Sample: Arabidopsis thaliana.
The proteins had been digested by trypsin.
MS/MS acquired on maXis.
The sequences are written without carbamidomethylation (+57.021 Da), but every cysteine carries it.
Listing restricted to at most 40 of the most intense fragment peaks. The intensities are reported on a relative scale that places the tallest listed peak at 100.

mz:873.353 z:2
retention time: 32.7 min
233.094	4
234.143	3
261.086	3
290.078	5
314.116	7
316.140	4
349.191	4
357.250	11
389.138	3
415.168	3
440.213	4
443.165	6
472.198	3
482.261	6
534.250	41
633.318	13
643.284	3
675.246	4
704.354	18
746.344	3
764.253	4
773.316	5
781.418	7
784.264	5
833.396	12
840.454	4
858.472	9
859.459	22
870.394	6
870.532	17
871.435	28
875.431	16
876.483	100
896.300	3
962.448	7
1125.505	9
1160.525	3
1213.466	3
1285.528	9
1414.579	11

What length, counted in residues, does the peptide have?
It contains 15 residues.

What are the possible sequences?
EAMECYEEAVGENSK [99%]

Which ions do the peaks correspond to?
y2 (234.143); y5 (534.250); y6 (633.318); y7 (704.354); y8 (833.396); y9 (962.448); y10 (1125.505); y11 (1285.528); y11++ (643.284); y12 (1414.579); y13++ (773.316); b6 (784.264); b3-H2O (314.116); b4-H2O (443.165)

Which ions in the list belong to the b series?
b6.

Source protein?
Pentatricopeptide repeat-containing protein At3g49240, mitochondrial (EMB1796, Q9M3A8), residues 291 to 305; the same sequence is also encoded elsewhere (other genes: 1).

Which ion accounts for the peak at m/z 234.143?
Ion y2 is the peak at m/z 234.143: the last 2 residues (SK), charge 1+.